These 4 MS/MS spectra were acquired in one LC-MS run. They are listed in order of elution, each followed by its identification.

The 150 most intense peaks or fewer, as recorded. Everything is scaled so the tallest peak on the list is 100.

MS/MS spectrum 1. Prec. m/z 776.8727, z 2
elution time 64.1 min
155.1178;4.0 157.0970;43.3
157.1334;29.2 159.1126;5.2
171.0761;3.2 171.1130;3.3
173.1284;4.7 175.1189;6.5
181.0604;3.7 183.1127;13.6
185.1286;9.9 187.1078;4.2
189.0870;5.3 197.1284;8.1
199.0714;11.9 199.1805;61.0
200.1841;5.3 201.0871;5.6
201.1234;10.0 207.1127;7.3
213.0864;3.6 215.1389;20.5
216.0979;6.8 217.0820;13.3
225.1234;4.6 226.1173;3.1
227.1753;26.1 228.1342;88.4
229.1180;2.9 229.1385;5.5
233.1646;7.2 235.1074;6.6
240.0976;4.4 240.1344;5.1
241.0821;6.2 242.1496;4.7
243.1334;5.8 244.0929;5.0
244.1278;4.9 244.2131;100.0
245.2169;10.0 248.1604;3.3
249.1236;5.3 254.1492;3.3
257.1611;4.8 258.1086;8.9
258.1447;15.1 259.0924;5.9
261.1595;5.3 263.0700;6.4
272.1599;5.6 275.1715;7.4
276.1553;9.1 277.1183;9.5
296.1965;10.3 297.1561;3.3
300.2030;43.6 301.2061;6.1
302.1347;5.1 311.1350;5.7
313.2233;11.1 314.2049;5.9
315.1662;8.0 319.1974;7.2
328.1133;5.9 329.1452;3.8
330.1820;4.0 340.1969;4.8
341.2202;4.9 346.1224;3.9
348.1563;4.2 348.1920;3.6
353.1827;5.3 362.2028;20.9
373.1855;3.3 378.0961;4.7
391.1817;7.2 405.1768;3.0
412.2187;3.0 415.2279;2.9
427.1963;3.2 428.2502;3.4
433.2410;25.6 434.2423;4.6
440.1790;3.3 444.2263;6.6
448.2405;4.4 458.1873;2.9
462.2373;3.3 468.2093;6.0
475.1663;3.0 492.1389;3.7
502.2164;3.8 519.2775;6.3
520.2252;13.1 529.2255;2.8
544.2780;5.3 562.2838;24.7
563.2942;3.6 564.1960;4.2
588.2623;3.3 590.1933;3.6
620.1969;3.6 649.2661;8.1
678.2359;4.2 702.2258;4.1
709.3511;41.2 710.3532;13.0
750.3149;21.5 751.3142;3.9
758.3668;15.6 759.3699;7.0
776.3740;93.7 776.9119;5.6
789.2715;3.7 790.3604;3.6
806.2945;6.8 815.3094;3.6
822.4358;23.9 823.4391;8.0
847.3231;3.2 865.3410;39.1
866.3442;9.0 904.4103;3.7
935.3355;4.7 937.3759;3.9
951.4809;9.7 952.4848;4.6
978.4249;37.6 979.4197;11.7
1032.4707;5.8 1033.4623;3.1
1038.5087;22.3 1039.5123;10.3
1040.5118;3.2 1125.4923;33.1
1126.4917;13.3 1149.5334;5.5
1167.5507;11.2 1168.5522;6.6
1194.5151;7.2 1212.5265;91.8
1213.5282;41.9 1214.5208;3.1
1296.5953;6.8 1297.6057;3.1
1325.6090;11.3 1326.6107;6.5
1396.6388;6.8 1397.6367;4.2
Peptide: GVAISFIDTEEDEK
P(correct): 99%
Not ruled out: none close
Bond coverage: 11 of 13 | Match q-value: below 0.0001 | Source protein: RNA helicase (EHI_036900, C4M9V7) | Species: Entamoeba histolytica | Precursor neutral mass: 1551.731 Da
Ion assignments:
  276.16 y2
  391.18 y3
  520.23 y4
  649.27 y5
  750.31 y6
  865.34 y7
  978.42 y8
  1125.49 y9
  1212.53 y10
  1325.61 y11
  1396.64 y12
  157.10 b2
  228.13 b3
  341.22 b4
  428.25 b5
  258.14 y2-H2O
  502.22 y4-H2O
  847.32 y7-H2O
  1194.52 y10-H2O
  313.22 a4
  254.15 AIS-H2O internal
  272.16 AIS internal
  328.11 DTE-H2O internal
  330.18 ISF-H2O internal
  346.12 DTE internal
  348.19 ISF internal
  475.17 DTEE internal
  229.14 b3 isotope
  751.31 y6 isotope
  866.34 y7 isotope
  979.42 y8 isotope
  1126.49 y9 isotope
  1213.53 y10 isotope
  1326.61 y11 isotope
  1397.64 y12 isotope
Likely co-fragmented peptide: IISVDM(ox)DNQEESELFEASQK/3 at m/z 776.69, with b2 227.18, y2 275.17, b3 314.20, y3 362.20, y4 433.24, y5 562.28, y6 709.35, b7 790.36, y7 822.44, b8 904.41, y8 951.48, b9 1032.47, y9 1038.51, y10 1167.55, y11 1296.60

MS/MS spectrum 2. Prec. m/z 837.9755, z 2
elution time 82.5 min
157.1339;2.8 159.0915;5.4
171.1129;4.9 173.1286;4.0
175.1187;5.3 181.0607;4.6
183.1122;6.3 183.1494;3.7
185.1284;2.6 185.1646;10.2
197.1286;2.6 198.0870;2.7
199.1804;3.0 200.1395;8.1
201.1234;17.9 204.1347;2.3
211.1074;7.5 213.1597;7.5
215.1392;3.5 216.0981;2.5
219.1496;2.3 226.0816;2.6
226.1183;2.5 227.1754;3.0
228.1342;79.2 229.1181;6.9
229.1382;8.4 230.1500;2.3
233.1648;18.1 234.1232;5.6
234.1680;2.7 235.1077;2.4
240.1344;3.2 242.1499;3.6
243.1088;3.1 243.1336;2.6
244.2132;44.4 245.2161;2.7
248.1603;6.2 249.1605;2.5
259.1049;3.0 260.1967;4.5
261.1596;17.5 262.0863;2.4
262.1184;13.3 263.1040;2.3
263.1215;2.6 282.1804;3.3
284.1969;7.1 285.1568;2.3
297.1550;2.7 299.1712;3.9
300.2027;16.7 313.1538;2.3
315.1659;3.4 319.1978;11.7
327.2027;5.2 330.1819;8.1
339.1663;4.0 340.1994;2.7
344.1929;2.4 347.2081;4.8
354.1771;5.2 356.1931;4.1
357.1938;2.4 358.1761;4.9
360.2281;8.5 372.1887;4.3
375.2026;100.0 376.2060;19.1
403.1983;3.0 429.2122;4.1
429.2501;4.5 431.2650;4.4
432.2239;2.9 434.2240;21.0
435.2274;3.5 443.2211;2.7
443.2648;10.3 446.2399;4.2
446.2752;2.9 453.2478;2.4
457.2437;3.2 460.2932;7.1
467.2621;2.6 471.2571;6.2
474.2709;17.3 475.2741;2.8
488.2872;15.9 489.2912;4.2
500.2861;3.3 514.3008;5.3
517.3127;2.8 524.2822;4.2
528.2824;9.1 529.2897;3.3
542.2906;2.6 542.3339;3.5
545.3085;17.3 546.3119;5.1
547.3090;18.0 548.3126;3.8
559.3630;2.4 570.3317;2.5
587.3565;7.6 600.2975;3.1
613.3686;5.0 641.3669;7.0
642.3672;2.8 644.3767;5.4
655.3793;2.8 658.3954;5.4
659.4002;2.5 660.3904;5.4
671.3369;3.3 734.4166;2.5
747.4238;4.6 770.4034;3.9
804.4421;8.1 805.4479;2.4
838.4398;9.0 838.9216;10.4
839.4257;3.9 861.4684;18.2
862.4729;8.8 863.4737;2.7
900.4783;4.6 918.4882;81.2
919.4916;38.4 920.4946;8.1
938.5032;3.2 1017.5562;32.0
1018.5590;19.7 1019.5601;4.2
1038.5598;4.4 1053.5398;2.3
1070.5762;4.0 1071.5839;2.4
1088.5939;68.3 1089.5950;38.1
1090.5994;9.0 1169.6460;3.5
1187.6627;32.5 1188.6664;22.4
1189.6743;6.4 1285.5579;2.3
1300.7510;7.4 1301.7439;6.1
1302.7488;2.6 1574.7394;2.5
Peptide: INFLVAVGGGSIIDATK
P(correct): 99%
Not ruled out: none close
Bond coverage: 14 of 16 | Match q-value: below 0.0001 | Source protein: NADP-dependent alcohol dehydrogenase 3 (ADH3, Q24857) | Species: Entamoeba histolytica | Precursor neutral mass: 1673.936 Da
Ion assignments:
  248.16 y2
  319.20 y3
  434.22 y4
  547.31 y5
  660.39 y6
  747.42 y7
  804.44 y8
  861.47 y9
  918.49 y10
  1017.56 y11
  1088.59 y12
  1187.66 y13
  1300.75 y14
  228.13 b2
  375.20 b3
  488.29 b4
  587.36 b5
  658.40 b6
  230.15 y2-H2O
  900.48 y10-H2O
  1070.58 y12-H2O
  1169.65 y13-H2O
  211.11 b2-NH3
  358.18 b3-NH3
  471.26 b4-NH3
  570.33 b5-NH3
  641.37 b6-NH3
  200.14 a2
  347.21 a3
  460.29 a4
  559.36 a5
  171.11 VA internal
  173.13 SI-CO internal
  183.11 SI-H2O internal
  185.16 LV-CO internal
  199.18 II-CO internal
  201.12 SI internal
  213.16 LV internal
  227.18 II internal
  229.12 ID internal
  233.16 FL-CO internal
  234.12 NF-CO internal
  259.10 GGGS internal
  261.16 FL internal
  262.12 NF internal
  284.20 LVA internal
  285.16 AVGG internal
  315.17 GGSI internal
  327.20 VAVG internal
  360.23 FLV internal
  431.27 FLVA internal
  474.27 NFLV internal
  229.14 b2 isotope
  234.17 FL-CO internal isotope
  263.12 NF internal isotope
  376.21 b3 isotope
  435.23 y4 isotope
  475.27 NFLV internal isotope
  489.29 b4 isotope
  548.31 y5 isotope
  642.37 b6-NH3 isotope
  659.40 b6 isotope
  805.45 y8 isotope
  862.47 y9 isotope
  863.47 y9 2nd isotope
  919.49 y10 isotope
  920.49 y10 2nd isotope
  1018.56 y11 isotope
  1019.56 y11 2nd isotope
  1071.58 y12-H2O isotope
  1089.60 y12 isotope
  1090.60 y12 2nd isotope
  1188.67 y13 isotope
  1189.67 y13 2nd isotope
  1301.74 y14 isotope
  1302.75 y14 2nd isotope

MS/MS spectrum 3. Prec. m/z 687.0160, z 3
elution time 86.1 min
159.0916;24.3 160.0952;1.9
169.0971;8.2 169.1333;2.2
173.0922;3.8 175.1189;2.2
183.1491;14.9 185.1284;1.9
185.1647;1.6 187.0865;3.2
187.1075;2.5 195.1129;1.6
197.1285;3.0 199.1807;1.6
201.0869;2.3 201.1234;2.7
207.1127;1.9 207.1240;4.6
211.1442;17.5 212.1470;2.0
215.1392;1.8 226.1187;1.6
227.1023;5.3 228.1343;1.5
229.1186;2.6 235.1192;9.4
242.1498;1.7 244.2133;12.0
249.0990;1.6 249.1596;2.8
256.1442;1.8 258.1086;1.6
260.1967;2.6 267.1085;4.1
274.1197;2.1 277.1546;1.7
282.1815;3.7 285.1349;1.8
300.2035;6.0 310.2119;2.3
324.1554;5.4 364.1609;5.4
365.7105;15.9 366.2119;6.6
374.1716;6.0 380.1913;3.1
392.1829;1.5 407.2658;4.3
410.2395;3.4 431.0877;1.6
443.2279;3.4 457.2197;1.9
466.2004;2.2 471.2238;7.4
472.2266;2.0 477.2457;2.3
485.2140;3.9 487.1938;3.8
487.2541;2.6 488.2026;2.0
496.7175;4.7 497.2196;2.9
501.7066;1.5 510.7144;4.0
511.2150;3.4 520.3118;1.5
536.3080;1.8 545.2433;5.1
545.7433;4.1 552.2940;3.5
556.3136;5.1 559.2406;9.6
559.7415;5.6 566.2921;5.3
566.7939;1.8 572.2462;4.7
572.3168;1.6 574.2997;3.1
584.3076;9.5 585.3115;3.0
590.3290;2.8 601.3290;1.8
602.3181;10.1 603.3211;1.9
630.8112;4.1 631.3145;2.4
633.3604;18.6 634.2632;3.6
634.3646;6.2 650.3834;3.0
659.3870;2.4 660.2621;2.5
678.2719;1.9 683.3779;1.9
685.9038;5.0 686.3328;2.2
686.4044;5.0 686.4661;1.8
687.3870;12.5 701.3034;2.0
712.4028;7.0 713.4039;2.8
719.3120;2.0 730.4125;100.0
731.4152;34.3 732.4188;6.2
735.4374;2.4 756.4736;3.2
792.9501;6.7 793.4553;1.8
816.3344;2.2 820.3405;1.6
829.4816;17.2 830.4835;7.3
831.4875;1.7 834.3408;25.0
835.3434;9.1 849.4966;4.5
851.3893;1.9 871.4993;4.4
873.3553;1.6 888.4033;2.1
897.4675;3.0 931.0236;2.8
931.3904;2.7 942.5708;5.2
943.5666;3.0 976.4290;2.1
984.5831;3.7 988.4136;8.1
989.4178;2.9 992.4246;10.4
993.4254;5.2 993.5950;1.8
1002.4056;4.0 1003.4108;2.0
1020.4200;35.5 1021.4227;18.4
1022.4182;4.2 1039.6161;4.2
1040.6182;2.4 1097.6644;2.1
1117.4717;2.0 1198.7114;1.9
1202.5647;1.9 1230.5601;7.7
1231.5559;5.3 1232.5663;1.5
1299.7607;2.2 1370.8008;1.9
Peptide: AEFHSFDWPLVPPEFLK
P(correct): 99%
Not ruled out: none close
Bond coverage: 13 of 16 | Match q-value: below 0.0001 | Source protein: Oxidoreductase, putative (EHI_125740, C4LVW1) | Species: Entamoeba histolytica | Precursor neutral mass: 2058.026 Da
Ion assignments:
  260.20 y2
  407.27 y3
  536.31 y4
  633.36 y5
  730.41 y6
  365.71 y6(2+)
  829.48 y7
  942.57 y8
  1039.62 y9
  520.31 y9(2+)
  201.09 b2
  485.21 b4
  572.25 b5
  719.31 b6
  834.34 b7
  1020.42 b8
  510.71 b8(2+)
  1117.47 b9
  559.24 b9(2+)
  1230.56 b10
  712.40 y6-H2O
  701.30 b6-H2O
  816.33 b7-H2O
  1002.41 b8-H2O
  501.71 b8-H2O(2+)
  173.09 a2
  457.22 a4
  992.42 a8
  1202.56 a10
  169.13 VP-CO internal
  183.15 PL-CO internal
  195.11 PP internal
  197.13 VP internal
  211.14 PL internal
  227.10 PE internal
  285.13 FH internal
  310.21 PLV internal
  324.16 PPE internal
  374.17 PEF internal
  471.22 PPEF internal
  487.19 HSFD internal
  487.25 PEFL internal
  584.31 PPEFL internal
  159.09 immonium W
  160.10 immonium W isotope
  212.15 PL internal isotope
  366.21 y6(2+) isotope
  472.23 PPEF internal isotope
  511.22 b8(2+) isotope
  559.74 b9(2+) isotope
  585.31 PPEFL internal isotope
  634.36 y5 isotope
  713.40 y6-H2O isotope
  731.42 y6 isotope
  732.42 y6 2nd isotope
  830.48 y7 isotope
  831.49 y7 2nd isotope
  835.34 b7 isotope
  943.57 y8 isotope
  993.43 a8 isotope
  1003.41 b8-H2O isotope
  1021.42 b8 isotope
  1022.42 b8 2nd isotope
  1040.62 y9 isotope
  1231.56 b10 isotope
  1232.57 b10 2nd isotope

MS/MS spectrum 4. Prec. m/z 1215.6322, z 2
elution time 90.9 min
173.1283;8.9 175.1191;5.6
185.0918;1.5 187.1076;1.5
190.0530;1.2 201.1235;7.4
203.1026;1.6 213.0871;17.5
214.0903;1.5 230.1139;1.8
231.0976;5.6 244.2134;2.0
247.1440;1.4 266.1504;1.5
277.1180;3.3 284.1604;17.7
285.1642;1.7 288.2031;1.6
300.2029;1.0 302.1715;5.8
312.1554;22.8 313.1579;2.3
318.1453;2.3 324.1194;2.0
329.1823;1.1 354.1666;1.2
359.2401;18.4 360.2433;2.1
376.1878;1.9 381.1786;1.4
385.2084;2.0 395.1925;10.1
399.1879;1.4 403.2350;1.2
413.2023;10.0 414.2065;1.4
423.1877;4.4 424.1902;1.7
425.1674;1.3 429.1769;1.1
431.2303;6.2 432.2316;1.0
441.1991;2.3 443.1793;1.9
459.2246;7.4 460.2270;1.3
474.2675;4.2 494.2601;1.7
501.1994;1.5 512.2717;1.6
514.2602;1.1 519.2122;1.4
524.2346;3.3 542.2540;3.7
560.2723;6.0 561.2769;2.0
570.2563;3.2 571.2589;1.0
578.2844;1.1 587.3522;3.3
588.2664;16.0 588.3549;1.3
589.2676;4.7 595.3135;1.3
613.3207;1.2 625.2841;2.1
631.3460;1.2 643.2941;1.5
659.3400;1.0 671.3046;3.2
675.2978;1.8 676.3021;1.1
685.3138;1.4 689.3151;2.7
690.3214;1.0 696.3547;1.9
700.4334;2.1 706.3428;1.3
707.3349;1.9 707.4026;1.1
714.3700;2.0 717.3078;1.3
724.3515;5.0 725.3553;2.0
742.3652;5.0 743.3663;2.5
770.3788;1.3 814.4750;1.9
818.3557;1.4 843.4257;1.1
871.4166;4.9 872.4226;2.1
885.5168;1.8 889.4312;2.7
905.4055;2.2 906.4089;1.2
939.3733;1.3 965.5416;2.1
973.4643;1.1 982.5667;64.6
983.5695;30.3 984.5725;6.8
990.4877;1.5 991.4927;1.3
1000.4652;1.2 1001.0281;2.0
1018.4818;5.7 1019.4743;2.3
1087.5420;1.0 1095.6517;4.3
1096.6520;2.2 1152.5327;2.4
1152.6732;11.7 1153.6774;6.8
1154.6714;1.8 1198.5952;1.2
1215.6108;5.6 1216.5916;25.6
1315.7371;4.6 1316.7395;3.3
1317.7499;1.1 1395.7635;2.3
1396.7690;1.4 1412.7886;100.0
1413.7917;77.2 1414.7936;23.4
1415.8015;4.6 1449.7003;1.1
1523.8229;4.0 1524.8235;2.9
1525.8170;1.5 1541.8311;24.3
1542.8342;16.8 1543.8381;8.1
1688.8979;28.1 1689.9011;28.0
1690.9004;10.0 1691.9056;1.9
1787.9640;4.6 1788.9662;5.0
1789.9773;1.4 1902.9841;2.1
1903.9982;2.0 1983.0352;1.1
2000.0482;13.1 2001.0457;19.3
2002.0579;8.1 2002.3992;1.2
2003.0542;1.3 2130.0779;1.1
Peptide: SLTEPDVFEPYGIPANILDALR
P(correct): 99%
Not ruled out: none close
Bond coverage: 20 of 21 | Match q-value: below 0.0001 | Source protein: Eukaryotic translation initiation factor 2 alpha subunit, putative (EHI_005100, C4M0A4) | Species: Entamoeba histolytica | Precursor neutral mass: 2429.250 Da
Ion assignments:
  175.12 y1
  288.20 y2
  359.24 y3
  474.27 y4
  587.35 y5
  700.43 y6
  814.48 y7
  885.52 y8
  982.57 y9
  1095.65 y10
  1152.67 y11
  1315.74 y12
  1412.79 y13
  1541.83 y14
  1688.90 y15
  1787.96 y16
  1902.98 y17
  2000.05 y18
  201.12 b2
  302.17 b3
  643.29 b6
  742.37 b7
  889.43 b8
  1018.48 b9
  965.54 y9-NH3
  1395.76 y13-NH3
  1523.82 y14-H2O
  1983.04 y18-NH3
  284.16 b3-H2O
  413.20 b4-H2O
  625.28 b6-H2O
  724.35 b7-H2O
  871.42 b8-H2O
  1000.47 b9-H2O
  173.13 a2
  714.37 a7
  185.09 PD-CO internal
  203.10 TE-CO internal
  213.09 PD internal
  231.10 TE internal
  247.14 VF internal
  277.12 FE internal
  312.16 PDV internal
  318.15 PYG internal
  376.19 VFE internal
  431.23 PYGI internal
  441.20 EPDV internal
  443.18 TEPD internal
  459.22 PDVF internal
  588.27 PDVFE internal
  214.09 PD internal isotope
  285.16 b3-H2O isotope
  313.16 PDV internal isotope
  360.24 y3 isotope
  414.21 b4-H2O isotope
  432.23 PYGI internal isotope
  460.23 PDVF internal isotope
  588.35 y5 isotope
  589.27 PDVFE internal isotope
  725.36 b7-H2O isotope
  743.37 b7 isotope
  872.42 b8-H2O isotope
  983.57 y9 isotope
  984.57 y9 2nd isotope
  1096.65 y10 isotope
  1153.68 y11 isotope
  1154.67 y11 2nd isotope
  1316.74 y12 isotope
  1317.75 y12 2nd isotope
  1396.77 y13-NH3 isotope
  1413.79 y13 isotope
  1414.79 y13 2nd isotope
  1415.80 y13 3rd isotope
  1524.82 y14-H2O isotope
  1525.82 y14-H2O 2nd isotope
  1542.83 y14 isotope
  1543.84 y14 2nd isotope
  1689.90 y15 isotope
  1690.90 y15 2nd isotope
  1691.91 y15 3rd isotope
  1788.97 y16 isotope
  1789.98 y16 2nd isotope
  1904.00 y17 isotope
  2001.05 y18 isotope
  2002.06 y18 2nd isotope
  2003.05 y18 3rd isotope

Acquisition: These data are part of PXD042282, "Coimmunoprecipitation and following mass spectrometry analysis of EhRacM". The sample comes from Entamoeba histolytica HM-1:IMSS. Sample conditions: strain: HM-1:IMSS; material: trophozoites; genotype: empty vector (pEhEx-HA mock); treatment: DSP crosslinking; medium: BIS medium; extract: anti-HA co-immunoprecipitation eluate. Digestion was done with trypsin. Spectrometer: Orbitrap Fusion Lumos.